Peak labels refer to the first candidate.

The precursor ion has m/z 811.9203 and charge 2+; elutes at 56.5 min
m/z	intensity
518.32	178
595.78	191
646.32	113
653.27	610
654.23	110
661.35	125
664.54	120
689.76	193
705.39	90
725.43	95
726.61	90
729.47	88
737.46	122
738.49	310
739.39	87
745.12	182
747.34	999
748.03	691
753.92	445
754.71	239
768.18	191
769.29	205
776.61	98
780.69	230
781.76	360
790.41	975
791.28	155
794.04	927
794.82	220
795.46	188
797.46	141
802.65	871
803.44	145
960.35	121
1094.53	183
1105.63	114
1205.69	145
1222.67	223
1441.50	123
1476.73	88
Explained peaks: 518.32: y5 | 646.32: y6 +Q | 1094.53: y9 +NK(+43.01)Y | 1222.67: y10 +Q | 661.35: y11^2 +V | 1105.63: b9 | 1476.73: b13 | 1205.69: y10-NH3 | 797.46: b7-NH3 | 960.35: b8-NH3 | 802.65: precursor-H2O^2
Putative IDs:
1. GLMVQNK(+43.01)YQGNSIK 0.70
Measured neutral mass: 1621.826 Da

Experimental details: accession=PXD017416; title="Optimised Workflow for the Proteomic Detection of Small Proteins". The origin of the sample is Bacillus subtilis subsp. subtilis str. 168. Digestion of the proteins employed trypsin. Fragmentation: CID. Fragment masses are of low resolution, good to about 0.5 m/z.